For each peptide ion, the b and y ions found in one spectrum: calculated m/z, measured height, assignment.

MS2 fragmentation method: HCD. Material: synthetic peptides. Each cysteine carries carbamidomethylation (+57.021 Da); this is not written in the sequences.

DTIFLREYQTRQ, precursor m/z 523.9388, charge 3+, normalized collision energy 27
147.08 <1> y1,
217.08 <12> b2,
266.65 <1> y4^2+,
303.18 <1> y2,
330.17 <2> b3,
348.18 <1> y5^2+,
373.71 <1> b6^2+,
404.23 <2> y3,
438.23 <1> b7^2+,
477.23 <1> b4,
490.75 <5> y7^2+,
532.28 <3> y4,
547.29 <22> y8^2+,
583.80 <1> b9^2+,
590.32 <1> b5,
620.83 <100> y9^2+,
677.37 <59> y10^2+,
695.35 <1> y5,
712.37 <1> b11^2+,
727.89 <1> y11^2+,
824.39 <1> y6,
875.46 <1> b7,
1038.53 <1> b8

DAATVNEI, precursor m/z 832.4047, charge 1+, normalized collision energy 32
132.10 <2> y1,
187.07 <90> b2,
258.11 <96> b3,
261.14 <7> y2,
359.16 <100> b4,
375.19 <21> y3,
458.22 <11> b5,
474.26 <5> y4,
572.27 <4> b6,
701.31 <20> b7

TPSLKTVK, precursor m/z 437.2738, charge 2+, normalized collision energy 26
147.11 <15> y1,
199.11 <15> b2,
246.18 <1> y2,
286.14 <2> b3,
338.22 <20> y6^2+,
347.23 <4> y3,
386.75 <100> y7^2+,
399.22 <1> b4,
475.32 <5> y4,
527.32 <2> b5,
588.41 <7> y5,
628.37 <2> b6,
675.44 <32> y6,
727.43 <5> b7,
772.49 <9> y7